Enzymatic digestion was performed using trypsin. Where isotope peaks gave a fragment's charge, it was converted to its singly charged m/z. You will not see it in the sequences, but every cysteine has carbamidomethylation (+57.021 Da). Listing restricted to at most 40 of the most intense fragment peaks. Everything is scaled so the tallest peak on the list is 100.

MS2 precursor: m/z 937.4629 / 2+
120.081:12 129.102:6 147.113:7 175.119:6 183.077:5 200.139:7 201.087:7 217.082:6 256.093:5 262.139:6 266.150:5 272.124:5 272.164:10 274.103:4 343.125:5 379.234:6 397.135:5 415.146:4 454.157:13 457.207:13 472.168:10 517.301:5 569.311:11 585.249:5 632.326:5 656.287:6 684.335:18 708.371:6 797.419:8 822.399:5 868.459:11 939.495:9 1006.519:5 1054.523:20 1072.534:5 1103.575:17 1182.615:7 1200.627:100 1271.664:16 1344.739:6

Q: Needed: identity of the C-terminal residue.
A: K (lysine).

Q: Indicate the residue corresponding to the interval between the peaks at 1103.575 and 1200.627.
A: The gap is 97.052, which matches proline (P), residue mass 97.053.

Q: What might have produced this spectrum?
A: ESDTGLAPPALW(kyn)DLAADK
Chance of being right: 90%
Next best: n/a

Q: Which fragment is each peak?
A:
1200.627,y11
684.335,PPALW(kyn)D internal
1103.575,y10
1271.664,y12
569.311,PPALW(kyn) internal
472.168,b5-H2O
1182.615,y11-H2O
147.113,y1
217.082,b2
656.287,b7-H2O
262.139,y2
379.234,LAPP internal
129.102,y1-H2O
517.301,y5
266.150,APP internal
632.326,y6
1006.519,y9
585.249,b6-H2O
256.093,DTG-H2O internal
822.399,y7
274.103,DTG internal
415.146,b4-H2O

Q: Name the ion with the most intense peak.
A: Ion y11 is the peak at m/z 1200.627: the last 11 residues (PPALWDLAADK), charge 1+.

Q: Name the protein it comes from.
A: 26S proteasome regulatory subunit 7 (LOC118271650, A0A9R0D7L7, Spodoptera frugiperda), residues 68 to 85 (other genes whose proteins hold it: 2).